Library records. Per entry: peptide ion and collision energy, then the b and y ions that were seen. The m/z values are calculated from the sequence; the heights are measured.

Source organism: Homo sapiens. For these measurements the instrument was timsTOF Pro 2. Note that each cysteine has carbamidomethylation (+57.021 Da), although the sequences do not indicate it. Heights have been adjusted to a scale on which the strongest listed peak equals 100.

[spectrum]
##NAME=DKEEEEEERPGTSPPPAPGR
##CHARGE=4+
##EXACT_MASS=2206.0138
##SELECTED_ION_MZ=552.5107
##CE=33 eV
758.824/39% = b13++;691.389/50% = y7;631.257/38% = b5;594.336/100% = y6;502.214/37% = b4;
497.283/55% = y5;329.193/21% = y3

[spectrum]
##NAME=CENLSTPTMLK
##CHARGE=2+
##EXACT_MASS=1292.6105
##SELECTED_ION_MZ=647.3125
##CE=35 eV
890.502/49% = y8;777.417/49% = y7;690.385/77% = y6;589.338/49% = y5;517.208/89% = b4;
404.123/38% = b3;290.081/100% = b2

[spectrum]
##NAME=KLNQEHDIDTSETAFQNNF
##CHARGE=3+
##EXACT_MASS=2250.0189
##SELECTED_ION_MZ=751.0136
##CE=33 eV
1093.527/63% = b9;986.456/54% = b17++;929.434/23% = b16++;865.416/100% = b7;865.405/64% = b15++;
841.384/55% = y7;791.871/79% = b14++;756.352/83% = b13++;750.389/50% = b6;740.336/34% = y6;
669.299/64% = y5;597.791/95% = b10++;547.267/100% = b9++;522.231/83% = y4;489.754/85% = b8++;
484.288/51% = b4;394.172/77% = y3;280.129/99% = y2